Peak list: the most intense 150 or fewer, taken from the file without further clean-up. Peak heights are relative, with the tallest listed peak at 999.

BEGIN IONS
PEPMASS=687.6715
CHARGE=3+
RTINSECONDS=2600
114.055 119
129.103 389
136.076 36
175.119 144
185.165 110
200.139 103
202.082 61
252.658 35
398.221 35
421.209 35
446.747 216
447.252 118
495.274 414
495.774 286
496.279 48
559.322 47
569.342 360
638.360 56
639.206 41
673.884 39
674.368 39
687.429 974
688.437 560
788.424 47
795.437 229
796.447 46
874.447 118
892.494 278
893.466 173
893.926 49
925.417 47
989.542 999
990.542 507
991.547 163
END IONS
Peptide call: (ac)-ASNGDNNASAKPPPEPSPLR
Confidence in the match: 90%
Mods: acetylation on the N-terminus | Calculated mass: 2059.9923 Da | Mass error: +0.2 ppm | Cleavages seen: 8 of 19 | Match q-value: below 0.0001 | Protein match: UDP-glucuronate decarboxylase (LOC101263507, A0A3Q7FZG5) | Taxon: Solanum lycopersicum | Precursor neutral mass: 2059.993 Da
Fragment ions:
114.055,b1
175.119,y1
200.139,internal AK
202.082,internal SN
398.221,y7++
421.209,internal PPPE
446.747,y8++
447.252,y8++ isotope
495.274,y9++
495.774,y9++ isotope
496.279,y9++ 2nd isotope
559.322,y10++
569.342,y5
638.360,y12++
795.437,y7
796.447,y7 isotope
892.494,y8
989.542,y9
990.542,y9 isotope
991.547,y9 2nd isotope

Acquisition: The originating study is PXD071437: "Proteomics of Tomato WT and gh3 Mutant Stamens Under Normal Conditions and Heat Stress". Taxonomy: Solanum lycopersicum. The sample: strain: Micro-Tom; material: stamens from 10 mm floral buds. Cleavage enzyme: trypsin. The mass spectrometer was Q Exactive.